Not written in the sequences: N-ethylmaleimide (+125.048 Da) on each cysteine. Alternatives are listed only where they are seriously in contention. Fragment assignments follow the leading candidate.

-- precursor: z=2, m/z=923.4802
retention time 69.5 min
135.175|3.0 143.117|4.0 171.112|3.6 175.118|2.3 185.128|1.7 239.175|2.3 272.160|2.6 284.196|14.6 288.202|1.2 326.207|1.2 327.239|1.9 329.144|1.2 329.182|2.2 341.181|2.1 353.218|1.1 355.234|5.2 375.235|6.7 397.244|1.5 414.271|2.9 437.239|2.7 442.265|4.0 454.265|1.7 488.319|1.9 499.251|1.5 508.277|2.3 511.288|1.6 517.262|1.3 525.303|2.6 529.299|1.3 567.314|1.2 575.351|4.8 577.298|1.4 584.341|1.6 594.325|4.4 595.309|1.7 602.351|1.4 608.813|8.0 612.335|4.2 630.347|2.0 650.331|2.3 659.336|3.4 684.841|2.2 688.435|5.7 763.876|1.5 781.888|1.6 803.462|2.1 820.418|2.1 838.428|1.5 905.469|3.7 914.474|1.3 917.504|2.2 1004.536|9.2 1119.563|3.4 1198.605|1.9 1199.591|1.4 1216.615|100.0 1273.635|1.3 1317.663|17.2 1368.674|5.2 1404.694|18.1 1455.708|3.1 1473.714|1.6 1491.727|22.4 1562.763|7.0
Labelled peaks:
| m/z | ion |
|---|---|
| 175.12 | y1 |
| 288.20 | y2 |
| 375.24 | y3 |
| 488.32 | y4 |
| 575.35 | y5 |
| 688.44 | y6 |
| 803.46 | y7 |
| 917.50 | y8 |
| 1004.54 | y9 |
| 1119.56 | y10 |
| 1216.62 | y11 |
| 608.81 | y11++ |
| 1317.66 | y12 |
| 659.34 | y12++ |
| 1404.69 | y13 |
| 1491.73 | y14 |
| 1562.76 | y15 |
| 781.89 | y15++ |
| 838.43 | y16++ |
| 171.11 | b2 |
| 284.20 | b3 |
| 355.23 | b4 |
| 442.27 | b5 |
| 529.30 | b6 |
| 630.35 | b7 |
| 1198.61 | y11-H2O |
| 1199.59 | y11-NH3 |
| 650.33 | y12-H2O++ |
| 1473.71 | y14-H2O |
| 511.29 | b6-H2O |
| 612.34 | b7-H2O |
| 143.12 | a2 |
| 327.24 | a4 |
| 414.27 | a5 |
| 602.35 | a7 |
| 914.47 | precursor-H2O++ |
| 185.13 | internal-LA |
| 272.16 | internal-LAS |
Proposed sequence: GILASSTPDSNDLSISLR
Est. probability: 99%
PTMs: none
Formula: C77H132N22O30
Monoisotopic mass: 1844.9480 Da
Share of listed intensity explained: 83%

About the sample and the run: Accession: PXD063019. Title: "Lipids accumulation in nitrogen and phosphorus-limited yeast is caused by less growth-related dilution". The study's record names Yarrowia lipolytica and Rhodotorula toruloides. Sample details: strain: IFO0880; material: cells; method: label-free data-dependent acquisition, Orbitrap Fusion Lumos. Cleaved with trypsin. Fragmentation technique: HCD.